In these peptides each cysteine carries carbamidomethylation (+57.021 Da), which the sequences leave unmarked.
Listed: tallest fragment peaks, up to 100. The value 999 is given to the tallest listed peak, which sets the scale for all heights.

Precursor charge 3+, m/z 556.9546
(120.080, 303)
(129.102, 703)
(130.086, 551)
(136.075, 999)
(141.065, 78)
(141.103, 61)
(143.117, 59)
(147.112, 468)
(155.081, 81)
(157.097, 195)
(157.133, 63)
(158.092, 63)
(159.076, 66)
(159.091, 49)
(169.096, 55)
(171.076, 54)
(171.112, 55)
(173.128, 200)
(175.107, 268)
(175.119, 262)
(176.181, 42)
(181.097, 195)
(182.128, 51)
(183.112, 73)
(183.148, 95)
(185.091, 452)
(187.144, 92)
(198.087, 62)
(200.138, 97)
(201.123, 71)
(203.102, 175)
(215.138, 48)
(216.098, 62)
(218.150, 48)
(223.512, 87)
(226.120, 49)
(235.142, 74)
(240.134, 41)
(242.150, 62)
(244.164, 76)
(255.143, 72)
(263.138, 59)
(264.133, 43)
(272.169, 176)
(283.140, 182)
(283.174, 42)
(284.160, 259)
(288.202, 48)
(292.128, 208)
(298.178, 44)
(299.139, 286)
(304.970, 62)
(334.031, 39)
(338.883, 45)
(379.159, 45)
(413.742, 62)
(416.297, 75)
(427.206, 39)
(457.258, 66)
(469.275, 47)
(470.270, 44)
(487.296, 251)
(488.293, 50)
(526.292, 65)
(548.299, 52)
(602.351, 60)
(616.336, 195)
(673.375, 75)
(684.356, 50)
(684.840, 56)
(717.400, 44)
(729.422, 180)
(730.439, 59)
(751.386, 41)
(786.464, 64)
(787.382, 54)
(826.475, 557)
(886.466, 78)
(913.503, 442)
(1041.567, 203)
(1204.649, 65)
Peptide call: TTVYYQSPLESKPR - 99%
Mods: none
Molecular formula: C75H117N19O24
Calculated monoisotopic mass: 1667.8519 Da
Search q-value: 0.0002
Protein: ATPase family AAA domain-containing protein 2 (Atad2, G3X963)
Residues: 280-293
Order not fixed by the main ion series: S11-K12
Marked peaks:
- 136.075: imm. Y
- 158.092: y(1)-NH3
- 173.128: internal TV-CO
- 175.107: a(2)
- 175.119: y(1)
- 183.112: internal TV-H2O
- 185.091: b(2)-H2O
- 198.087: internal QS-H2O
- 201.123: internal TV
- 203.102: b(2)
- 216.098: internal QS
- 235.142: internal VY-CO
- 255.143: y(2)-NH3
- 263.138: internal VY
- 264.133: internal YQ-CO
- 272.169: y(2)
- 284.160: b(3)-H2O
- 292.128: internal YQ
- 379.159: internal YQS
- 413.742: y(7)++
- 457.258: y(8)++
- 470.270: y(4)-NH3
- 487.296: y(4)
- 616.336: y(5)
- 684.356: y(11)++
- 729.422: y(6)
- 826.475: y(7)
- 913.503: y(8)
- 1041.567: y(9)

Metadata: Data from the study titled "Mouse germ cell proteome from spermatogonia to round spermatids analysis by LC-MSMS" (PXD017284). The biological source of the sample is Mus musculus. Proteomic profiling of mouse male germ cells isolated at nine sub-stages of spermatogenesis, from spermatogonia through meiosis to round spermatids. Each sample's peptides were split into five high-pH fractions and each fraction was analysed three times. Lysis in urea/thiourea/SDS buffer, DTT reduction, IAM alkylation, trypsin digestion; high-pH reversed-phase fractionation into five fractions; Ultimate 3000 nanoLC with Q Exactive HF data-dependent MS/MS. Conditions of this sample: material: male germ cells; fraction: fraction 4. Enzymatic digestion was performed using trypsin. MS instrument: Q Exactive HF | fragmentation: HCD.